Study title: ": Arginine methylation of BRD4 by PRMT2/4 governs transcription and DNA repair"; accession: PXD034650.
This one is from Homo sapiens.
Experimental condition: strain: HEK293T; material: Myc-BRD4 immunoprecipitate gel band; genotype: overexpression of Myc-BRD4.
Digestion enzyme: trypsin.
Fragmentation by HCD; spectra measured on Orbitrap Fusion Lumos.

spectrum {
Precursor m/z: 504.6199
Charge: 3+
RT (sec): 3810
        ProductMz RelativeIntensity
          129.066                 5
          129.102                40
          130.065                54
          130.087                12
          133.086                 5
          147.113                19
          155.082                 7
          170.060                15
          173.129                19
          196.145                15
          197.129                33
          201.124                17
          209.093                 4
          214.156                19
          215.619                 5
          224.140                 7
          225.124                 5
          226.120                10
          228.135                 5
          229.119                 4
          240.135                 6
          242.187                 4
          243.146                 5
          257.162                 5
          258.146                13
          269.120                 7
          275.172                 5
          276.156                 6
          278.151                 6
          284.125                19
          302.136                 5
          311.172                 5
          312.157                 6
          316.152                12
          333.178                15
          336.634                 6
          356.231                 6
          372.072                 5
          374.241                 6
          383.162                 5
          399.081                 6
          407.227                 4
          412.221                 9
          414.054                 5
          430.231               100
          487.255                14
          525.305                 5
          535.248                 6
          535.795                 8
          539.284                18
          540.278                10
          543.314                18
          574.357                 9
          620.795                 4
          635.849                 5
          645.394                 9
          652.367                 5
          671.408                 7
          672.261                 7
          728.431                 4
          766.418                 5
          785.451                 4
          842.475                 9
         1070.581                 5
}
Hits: {"QLSLDINK[Carbamidomethyl]LPGEK": "fair"}
Observed mass: 1510.838 Da
Peak assignments: y_4 = 430.231 | y_1-H2O = 129.102 | LS-CO internal = 173.129 | a_2 = 214.156 | y_1 = 147.113 | PGE internal = 284.125 | b_5-H2O = 539.284 | y_5 = 543.314 | LS internal = 201.124 | y_3 = 333.178 | y_2-H2O = 258.146 | y_3-NH3 = 316.152 | y_1-NH3 = 130.087 | y_7 = 842.475 | y_4-H2O = 412.221 | y_9^2+ = 535.795 | PG internal = 155.082 | b_2-H2O = 224.140 | b_3-NH3 = 312.157 | y_2 = 276.156 | b_6-H2O = 652.367 | b_7-H2O = 766.418 | IN internal = 228.135 | b_2-NH3 = 225.124 | y_5-H2O = 525.305 | y_9 = 1070.581 | y_4^2+ = 215.619 | y_11^2+ = 635.849 | b_3-H2O = 311.172 | LD internal = 229.119 | y_6 = 728.431